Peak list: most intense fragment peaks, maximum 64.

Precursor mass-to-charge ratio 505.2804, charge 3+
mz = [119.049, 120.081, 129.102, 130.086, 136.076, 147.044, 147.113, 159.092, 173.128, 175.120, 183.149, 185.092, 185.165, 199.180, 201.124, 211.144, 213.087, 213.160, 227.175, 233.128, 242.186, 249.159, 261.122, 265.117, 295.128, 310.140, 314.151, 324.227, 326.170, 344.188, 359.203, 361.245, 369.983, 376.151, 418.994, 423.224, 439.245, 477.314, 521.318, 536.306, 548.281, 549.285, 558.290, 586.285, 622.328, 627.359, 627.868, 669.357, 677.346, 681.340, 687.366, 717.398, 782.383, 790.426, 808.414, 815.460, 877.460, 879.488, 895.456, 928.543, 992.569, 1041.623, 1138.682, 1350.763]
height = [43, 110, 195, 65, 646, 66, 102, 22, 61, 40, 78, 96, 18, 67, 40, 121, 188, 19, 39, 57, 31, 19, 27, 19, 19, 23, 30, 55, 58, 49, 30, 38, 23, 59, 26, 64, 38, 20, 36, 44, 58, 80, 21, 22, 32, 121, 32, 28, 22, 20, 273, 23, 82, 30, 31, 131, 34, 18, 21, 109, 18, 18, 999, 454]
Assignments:
147.113  y1+ +K
361.245  y3+ +TI
687.366  y6+ +PND
344.188  y6++
815.460  y7+ +K
928.543  y8+ +I
1041.623  y9+ +L
521.318  y9++
1138.682  y10+ +P
627.359  y11++ +D
1350.763  y12+ +P
261.122  b2+ +YP
376.151  b3+ +D
586.285  b5+ +PL
129.102  y1-H2O+
130.086  y1-NH3+
242.186  y2-H2O+
669.357  y6-H2O+
233.128  a2+
558.290  a5+
183.149  internal-PL-CO
185.092  internal-PD-CO
199.180  internal-LI-CO
211.144  internal-PL
213.087  internal-PD
227.175  internal-LI
310.140  internal-PDP
324.227  internal-PLI
326.170  internal-DPL
423.224  internal-PDPL
536.306  internal-PDPLI
136.076  immonium Y
Possible identities:
- YPDPLIKPNDTIK: near certain
Mods: none
Molecular formula: C70H112N16O21
Intensity explained: 79%
Cleavages seen: 9 of 12
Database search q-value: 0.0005

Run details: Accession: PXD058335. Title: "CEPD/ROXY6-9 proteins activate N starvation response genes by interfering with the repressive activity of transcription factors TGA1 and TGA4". The sample was sourced from Arabidopsis thaliana. Digestion enzyme: trypsin. Acquisition was done on Q Exactive HF. Where isotope peaks gave a fragment's charge, it was converted to its singly charged m/z.